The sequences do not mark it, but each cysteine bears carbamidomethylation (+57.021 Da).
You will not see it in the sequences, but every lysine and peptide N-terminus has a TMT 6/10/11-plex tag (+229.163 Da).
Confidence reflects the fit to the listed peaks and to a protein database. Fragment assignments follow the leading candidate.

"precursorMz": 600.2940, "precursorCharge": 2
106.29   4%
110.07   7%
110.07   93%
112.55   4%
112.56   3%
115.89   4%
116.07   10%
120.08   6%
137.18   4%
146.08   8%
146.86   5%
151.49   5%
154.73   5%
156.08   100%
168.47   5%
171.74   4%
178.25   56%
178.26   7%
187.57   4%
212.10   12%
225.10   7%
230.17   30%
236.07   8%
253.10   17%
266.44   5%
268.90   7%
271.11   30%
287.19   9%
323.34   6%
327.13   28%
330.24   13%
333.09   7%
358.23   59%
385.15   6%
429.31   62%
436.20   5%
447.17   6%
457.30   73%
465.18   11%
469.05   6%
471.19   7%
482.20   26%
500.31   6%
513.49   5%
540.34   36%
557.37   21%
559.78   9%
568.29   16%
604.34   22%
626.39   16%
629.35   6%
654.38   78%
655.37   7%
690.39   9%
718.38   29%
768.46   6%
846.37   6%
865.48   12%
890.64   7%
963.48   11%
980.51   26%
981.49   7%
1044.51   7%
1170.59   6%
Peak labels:
H immonium 110.07
y(1) 156.08
int(NP) 212.10
intact tag 230.17
y(2)-18 253.10
y(2) 271.11
b(1) 287.19
int(PND) 327.13
a(2) 330.24
b(2) 358.23
y(3) 385.15
a(3) 429.31
b(3) 457.30
y(4)-17 465.18
y(4) 482.20
b(4)-64 540.34
precursor-64^2 568.29
b(4) 604.34
b(5)-64 654.38
a(5) 690.39
b(5) 718.38
b(7)-64 865.48
b(8)-64 980.51
b(8) 1044.51
Match: GAVM[Oxidation]NPNDH, 0.99
Precursor error: +10.9 ppm
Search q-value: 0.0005
Measured neutral mass: 1198.573 Da
Order taken from the database: none

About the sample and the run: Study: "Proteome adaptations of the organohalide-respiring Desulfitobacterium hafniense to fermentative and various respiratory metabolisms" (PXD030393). The sample derives from Desulfitobacterium hafniense DCB-2. Experimental condition: strain: DCB-2; material: cells; extract: OFF-Gel peptide fraction; fraction: 05. The protease here was trypsin. The instrument in this experiment was Orbitrap Fusion Lumos; ions were fragmented by HCD.